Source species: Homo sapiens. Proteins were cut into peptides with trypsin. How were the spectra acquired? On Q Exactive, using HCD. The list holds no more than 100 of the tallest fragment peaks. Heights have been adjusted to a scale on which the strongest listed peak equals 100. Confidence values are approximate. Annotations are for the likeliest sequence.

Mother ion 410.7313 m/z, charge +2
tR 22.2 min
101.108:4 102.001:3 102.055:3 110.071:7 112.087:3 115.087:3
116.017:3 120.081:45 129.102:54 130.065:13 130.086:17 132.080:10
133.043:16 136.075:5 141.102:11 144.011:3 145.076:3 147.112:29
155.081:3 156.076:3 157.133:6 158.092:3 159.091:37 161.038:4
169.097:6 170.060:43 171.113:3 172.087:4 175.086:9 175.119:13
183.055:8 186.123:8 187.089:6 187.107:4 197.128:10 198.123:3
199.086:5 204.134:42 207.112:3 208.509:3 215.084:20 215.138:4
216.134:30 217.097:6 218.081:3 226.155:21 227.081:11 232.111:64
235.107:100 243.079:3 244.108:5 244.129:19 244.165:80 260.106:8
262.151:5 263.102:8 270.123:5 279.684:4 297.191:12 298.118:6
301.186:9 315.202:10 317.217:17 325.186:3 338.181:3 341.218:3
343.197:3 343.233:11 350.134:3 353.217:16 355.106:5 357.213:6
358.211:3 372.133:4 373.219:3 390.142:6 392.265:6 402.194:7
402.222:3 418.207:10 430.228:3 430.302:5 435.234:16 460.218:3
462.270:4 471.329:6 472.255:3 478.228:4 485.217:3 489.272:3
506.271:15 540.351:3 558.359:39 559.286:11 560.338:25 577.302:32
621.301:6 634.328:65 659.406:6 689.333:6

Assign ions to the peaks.
101.108 [K immonium] | 120.081 [F immonium] | 129.102 [y1-H2O+] | 130.086 [y1-NH3+] | 147.112 [y1+] | 226.155 [y2-H2O+] | 235.107 [a2+] | 244.165 [y2+] | 263.102 [b2+] | 279.684 [y5++] | 297.191 [int(SKV-H2O)] | 315.202 [int(SKV)] | 343.233 [y3+] | 350.134 [b3+] | 353.217 [y6++] | 402.222 [p-NH3++] | 460.218 [b4-H2O+] | 462.270 [int(FSKV)] | 471.329 [y4+] | 478.228 [b4+] | 540.351 [y5-H2O+] | 558.359 [y5+] | 559.286 [b5-H2O+] | 577.302 [b5+]

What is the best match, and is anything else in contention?
1. DFSKVPK 99%

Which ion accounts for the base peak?
The annotation at m/z 235.107 is a2+, which stands for the first 2 residues (DF), charge 1+, minus CO.

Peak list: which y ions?
y1, y2, y3, y4, y5 and y6.